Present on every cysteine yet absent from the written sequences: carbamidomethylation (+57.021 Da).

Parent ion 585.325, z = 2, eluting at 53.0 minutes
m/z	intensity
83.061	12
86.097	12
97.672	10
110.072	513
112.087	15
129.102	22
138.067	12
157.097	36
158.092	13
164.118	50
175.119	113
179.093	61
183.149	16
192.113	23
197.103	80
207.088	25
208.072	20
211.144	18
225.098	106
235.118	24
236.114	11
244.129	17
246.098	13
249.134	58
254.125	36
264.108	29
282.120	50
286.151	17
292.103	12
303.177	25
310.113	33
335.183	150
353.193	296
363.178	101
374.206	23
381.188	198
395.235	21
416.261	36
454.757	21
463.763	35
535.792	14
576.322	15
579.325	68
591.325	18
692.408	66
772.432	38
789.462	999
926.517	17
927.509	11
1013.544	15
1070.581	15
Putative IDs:
- VGSHPLYLQR [99%]
Calculated mass: 1168.6353 Da | Intensity explained: 85% | Backbone bonds with an ion: 9 of 9 | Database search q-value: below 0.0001 | Neutral mass: 1168.635 Da
Fragment ions:
83.061	12	?
86.097	12	L/I immonium
97.672	10	?
110.072	513	H immonium
112.087	15	R-17 immonium
129.102	22	a2
138.067	12	?
157.097	36	b2
158.092	13	y1-17
164.118	50	?
175.119	113	y1
179.093	61	?
183.149	16	PL-28 internal
192.113	23	?
197.103	80	SH-28 internal
207.088	25	SH-18 internal
208.072	20	?
211.144	18	PL internal
225.098	106	SH internal
235.118	24	HP internal
236.114	11	?
244.129	17	b3
246.098	13	?
249.134	58	?
254.125	36	?
264.108	29	GSH-18 internal
282.120	50	GSH internal
286.151	17	y2-17
292.103	12	?
303.177	25	y2
310.113	33	?
335.183	150	?
353.193	296	a4
363.178	101	b4-18
374.206	23	PLY internal
381.188	198	b4
395.235	21	y6^2
416.261	36	y3
454.757	21	?
463.763	35	y7^2
535.792	14	y9^2
576.322	15	prec-18^2
579.325	68	y4
591.325	18	b6
692.408	66	y5
772.432	38	y6-17
789.462	999	y6
926.517	17	y7
927.509	11	?
1013.544	15	y8
1070.581	15	y9

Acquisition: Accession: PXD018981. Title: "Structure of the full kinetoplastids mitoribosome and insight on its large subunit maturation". Organisms in this study: Leishmania tarentolae and Trypanosoma cruzi cruzi. The peptides come from proteins digested with trypsin. What were the spectra measured on? Q Exactive.